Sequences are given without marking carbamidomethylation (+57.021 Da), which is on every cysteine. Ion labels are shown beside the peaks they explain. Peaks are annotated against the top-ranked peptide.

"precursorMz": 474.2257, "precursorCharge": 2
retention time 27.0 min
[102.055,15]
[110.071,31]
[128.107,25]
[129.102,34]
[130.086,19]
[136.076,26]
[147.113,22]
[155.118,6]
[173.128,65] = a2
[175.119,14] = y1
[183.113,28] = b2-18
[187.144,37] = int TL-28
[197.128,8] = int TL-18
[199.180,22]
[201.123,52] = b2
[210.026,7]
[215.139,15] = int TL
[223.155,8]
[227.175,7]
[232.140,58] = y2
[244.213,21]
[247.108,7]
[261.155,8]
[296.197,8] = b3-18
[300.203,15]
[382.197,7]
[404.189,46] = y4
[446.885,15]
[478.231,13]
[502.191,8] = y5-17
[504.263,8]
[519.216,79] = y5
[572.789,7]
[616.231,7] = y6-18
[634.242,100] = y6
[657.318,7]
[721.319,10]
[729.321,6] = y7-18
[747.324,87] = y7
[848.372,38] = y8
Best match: VTLDN[+0.9840]GDGR (0.99)
Modifications: deamidation on N5; Molecular formula: C37H62N12O17; Theoretical neutral mass: 946.4356 Da; Precursor mass error: +1.3 ppm; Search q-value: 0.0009; From protein: Rab family GTPase (EHI_067850, A0A8U0WPX5); Species: Entamoeba histolytica; Residues the ladder does not order: G6-D7

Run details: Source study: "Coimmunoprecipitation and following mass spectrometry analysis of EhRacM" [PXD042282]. The sample analysed here came from Entamoeba histolytica HM-1:IMSS. The sample: strain: HM-1:IMSS; material: trophozoites; genotype: HA-EhRacM overexpression; treatment: DSP crosslinking; medium: BIS medium; extract: anti-HA co-immunoprecipitation eluate. Digestion protease: trypsin. Acquired on Orbitrap Fusion Lumos.